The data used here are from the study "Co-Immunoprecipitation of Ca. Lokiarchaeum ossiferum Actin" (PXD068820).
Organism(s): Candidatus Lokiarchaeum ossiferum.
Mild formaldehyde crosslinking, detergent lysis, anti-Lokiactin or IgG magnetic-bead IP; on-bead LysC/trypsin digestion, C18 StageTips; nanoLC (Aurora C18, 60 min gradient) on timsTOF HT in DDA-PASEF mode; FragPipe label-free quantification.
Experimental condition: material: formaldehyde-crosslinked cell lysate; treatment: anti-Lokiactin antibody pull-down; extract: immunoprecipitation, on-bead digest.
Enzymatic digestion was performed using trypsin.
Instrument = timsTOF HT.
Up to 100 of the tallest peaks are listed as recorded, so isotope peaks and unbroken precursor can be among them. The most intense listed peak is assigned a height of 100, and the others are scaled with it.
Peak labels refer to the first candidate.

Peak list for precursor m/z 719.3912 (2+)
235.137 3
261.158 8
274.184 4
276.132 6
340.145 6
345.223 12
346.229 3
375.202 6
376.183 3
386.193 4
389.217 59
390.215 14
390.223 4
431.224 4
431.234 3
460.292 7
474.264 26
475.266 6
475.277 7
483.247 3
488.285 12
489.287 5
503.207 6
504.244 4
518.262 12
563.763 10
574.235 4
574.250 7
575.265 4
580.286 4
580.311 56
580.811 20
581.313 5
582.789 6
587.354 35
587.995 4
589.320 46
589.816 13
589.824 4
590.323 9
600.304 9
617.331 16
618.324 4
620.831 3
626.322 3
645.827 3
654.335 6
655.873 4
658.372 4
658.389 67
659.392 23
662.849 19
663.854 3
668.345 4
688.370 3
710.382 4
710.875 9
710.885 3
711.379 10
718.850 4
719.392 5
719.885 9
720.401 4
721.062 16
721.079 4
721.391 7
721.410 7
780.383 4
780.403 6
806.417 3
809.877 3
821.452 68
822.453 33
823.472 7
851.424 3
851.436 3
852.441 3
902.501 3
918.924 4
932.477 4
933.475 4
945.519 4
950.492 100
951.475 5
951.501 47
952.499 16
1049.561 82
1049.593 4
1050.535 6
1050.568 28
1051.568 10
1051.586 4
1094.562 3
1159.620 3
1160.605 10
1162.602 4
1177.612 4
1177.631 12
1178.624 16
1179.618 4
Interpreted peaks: 274.184 y2 | 345.223 y3 | 474.264 y4 | 587.354 y5 | 658.389 y6 | 821.452 y7 | 950.492 y8 | 1049.561 y9 | 1177.612 y10 | 589.320 y10++ | 662.849 y11++ | 261.158 b2 | 389.217 b3 | 488.285 b4 | 617.331 b5 | 780.383 b6 | 851.424 b7 | 932.477 y8-H2O | 1159.620 y10-H2O | 1160.605 y10-NH3 | 580.311 y10-H2O++ | 654.335 y11-NH3++ | 600.304 b5-NH3 | 460.292 a4 | 710.382 p-H2O++ | 710.875 p-NH3++ | 719.392 p++ | 276.132 FQ internal | 375.202 FQV internal | 504.244 FQVE internal | 346.229 y3 isotope | 390.223 b3 isotope | 475.266 y4 isotope | 489.287 b4 isotope | 580.811 y10-H2O++ isotope | 581.313 y10-H2O++ 2nd isotope | 589.816 y10++ isotope | 589.824 y10++ isotope | 590.323 y10++ 2nd isotope | 659.392 y6 isotope | 710.885 p-H2O++ isotope | 711.379 p-NH3++ isotope | 822.453 y7 isotope | 933.475 y8-H2O isotope | 951.501 y8 isotope | 952.499 y8 2nd isotope | 1050.568 y9 isotope | 1051.568 y9 2nd isotope
Proposed sequence: LFQVEYAIEAVR
Probability: 99%
Alternative assignments: none
PTMs: none; Monoisotopic mass: 1436.7664 Da; Precursor mass error: +1.0 ppm; Bond coverage: 10 of 11; Species: Candidatus Lokiarchaeum; Neutral mass: 1436.768 Da; Stretches of unproven order: V11-R12